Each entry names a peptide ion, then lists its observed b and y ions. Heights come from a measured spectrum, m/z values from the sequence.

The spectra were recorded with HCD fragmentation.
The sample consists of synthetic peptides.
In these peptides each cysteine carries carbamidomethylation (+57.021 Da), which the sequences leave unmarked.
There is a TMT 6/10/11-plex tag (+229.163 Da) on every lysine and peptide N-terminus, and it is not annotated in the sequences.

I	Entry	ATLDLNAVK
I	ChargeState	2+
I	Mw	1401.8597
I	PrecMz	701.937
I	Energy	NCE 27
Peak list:
301.21(39.0) "b1" | 376.28(74.0) "y1" | 402.26(21.0) "b2" | 475.34(25.0) "y2" | 515.34(22.0) "b3" | 546.38(19.0) "y3" | 630.37(100.0) "b4" | 660.42(25.0) "y4" |
743.45(18.0) "b5" | 773.51(68.0) "y5" | 857.49(13.0) "b6" | 888.54(16.0) "y6" | 928.53(15.0) "b7" | 1001.62(7.0) "y7" | 1027.60(23.0) "b8" | 1102.67(17.0) "y8"

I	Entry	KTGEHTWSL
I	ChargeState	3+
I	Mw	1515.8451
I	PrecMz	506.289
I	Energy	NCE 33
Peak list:
110.07(8.0) "Imm-H" | 132.10(7.0) "y1" | 219.13(20.0) "y2" | 294.22(1.0) "b1(2+)" | 405.21(6.0) "y3" | 437.77(37.0) "b4(2+)" | 556.83(100.0) "b6(2+)" | 649.87(9.0) "b7(2+)" |
693.38(5.0) "b8(2+)" | 874.54(4.0) "b4"

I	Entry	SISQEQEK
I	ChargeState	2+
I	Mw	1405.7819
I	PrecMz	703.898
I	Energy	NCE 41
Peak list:
317.20(100.0) "b1" | 376.28(78.0) "y1" | 430.29(31.0) "b2" | 505.32(55.0) "y2" | 517.32(23.0) "b3" | 633.38(26.0) "y3" | 645.38(50.0) "b4" | 774.42(20.0) "b5" |
977.51(60.0) "y6" | 1031.52(28.0) "b7"

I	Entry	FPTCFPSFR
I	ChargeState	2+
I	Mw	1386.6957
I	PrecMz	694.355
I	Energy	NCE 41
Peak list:
175.12(79.0) "y1" | 322.19(13.0) "y2" | 377.24(100.0) "b1" | 409.22(4.0) "y3" | 474.29(6.0) "b2" | 506.27(39.0) "y4" | 575.34(19.0) "b3" | 653.34(17.0) "y5" |
735.37(46.0) "b4" | 813.37(14.0) "y6" | 882.44(18.0) "b5" | 914.42(16.0) "y7" | 1011.47(91.0) "y8" | 1066.52(3.0) "b7"

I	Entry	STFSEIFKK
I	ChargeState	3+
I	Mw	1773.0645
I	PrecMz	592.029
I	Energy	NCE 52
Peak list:
317.20(99.0) "b1" | 376.28(98.0) "y1" | 418.25(86.0) "b2" | 565.32(52.0) "b3" | 652.35(70.0) "b4" | 733.53(8.0) "y2" | 781.39(100.0) "b5" | 880.60(7.0) "y3" |
894.48(18.0) "b6" | 1041.55(5.0) "b7"

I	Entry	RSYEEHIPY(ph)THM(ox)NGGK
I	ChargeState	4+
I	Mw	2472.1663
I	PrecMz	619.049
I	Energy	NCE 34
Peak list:
237.16(2.0) "b2(2+)" | 318.69(1.0) "b3(2+)" | 376.20(6.0) "y5(2+)" | 376.28(8.0) "y1" | 383.21(11.0) "b4(2+)" | 433.30(11.0) "y2" | 443.87(2.0) "y9(3+)" | 444.73(6.0) "y6(2+)" |
447.73(34.0) "b5(2+)" | 490.32(30.0) "y3" | 495.26(4.0) "y7(2+)" | 495.56(2.0) "b9(3+)" | 516.26(100.0) "b6(2+)" | 527.25(1.0) "y11(3+)" | 572.80(63.0) "b7(2+)" | 574.93(22.0) "b11(3+)" |
604.36(43.0) "y4" | 613.28(4.0) "y13(3+)" | 623.94(6.0) "b12(3+)" | 661.96(4.0) "b13(3+)" | 665.30(40.0) "y9(2+)" | 680.97(1.0) "b14(3+)" | 721.84(4.0) "y10(2+)" | 742.84(5.0) "b9(2+)" |
751.40(8.0) "y5" | 765.41(3.0) "b4" | 790.37(2.0) "y11(2+)" | 793.37(4.0) "b10(2+)" | 861.90(2.0) "b11(2+)" | 894.45(5.0) "b5" | 1031.51(4.0) "b6" | 1144.59(5.0) "b7"

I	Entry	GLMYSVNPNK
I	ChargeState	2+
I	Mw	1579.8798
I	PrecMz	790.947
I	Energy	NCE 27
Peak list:
287.19(19.0) "b1" | 376.28(52.0) "y1" | 400.28(40.0) "b2" | 490.32(8.0) "y2" | 531.32(44.0) "b3" | 587.37(100.0) "y3" | 694.38(33.0) "b4" | 701.41(56.0) "y4" |
781.41(36.0) "b5" | 800.48(22.0) "y5" | 880.48(44.0) "b6" | 887.51(39.0) "y6" | 994.52(65.0) "b7" | 1050.58(34.0) "y7" | 1181.62(18.0) "y8" | 1205.62(19.0) "b9" |
1294.70(7.0) "y9"